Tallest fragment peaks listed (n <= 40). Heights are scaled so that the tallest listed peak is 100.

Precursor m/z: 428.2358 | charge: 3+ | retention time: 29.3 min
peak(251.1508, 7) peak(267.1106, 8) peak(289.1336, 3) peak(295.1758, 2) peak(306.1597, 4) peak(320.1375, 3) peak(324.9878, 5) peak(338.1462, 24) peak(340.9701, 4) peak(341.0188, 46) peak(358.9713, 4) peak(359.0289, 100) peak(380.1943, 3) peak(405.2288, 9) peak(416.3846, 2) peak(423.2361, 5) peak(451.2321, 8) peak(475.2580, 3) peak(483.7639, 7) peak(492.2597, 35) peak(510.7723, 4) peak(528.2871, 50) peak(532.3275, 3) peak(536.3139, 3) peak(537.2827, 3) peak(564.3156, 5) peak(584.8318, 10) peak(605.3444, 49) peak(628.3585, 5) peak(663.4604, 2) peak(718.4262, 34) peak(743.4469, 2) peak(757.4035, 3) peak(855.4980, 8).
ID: GGLAEHILSVMR
Reliability: 0.50
Alternative assignments: GGLAEHLLSVMR, probability 0.50
Leucine and isoleucine cannot be told apart here.
Observed mass: 1281.686 Da
Assigned peaks (first sequence): y2 at 306.1597; y3 at 405.2288; y4 at 492.2597; y5 at 605.3444; y6 at 718.4262; y9^2 at 528.2871; y10^2 at 584.8318; y2-17 at 289.1336; y8-18^2 at 483.7639; HI internal at 251.1508; EH internal at 267.1106; AEH-18 internal at 320.1375; AEH internal at 338.1462; EHI internal at 380.1943; LAEH internal at 451.2321

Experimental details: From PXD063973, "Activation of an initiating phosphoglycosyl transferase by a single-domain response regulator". This sample is of Myxococcus xanthus DK 1622 origin. Sample details: strain: DK1622 background; material: cells. Protease: trypsin. Acquisition: HCD on Orbitrap Exploris 480.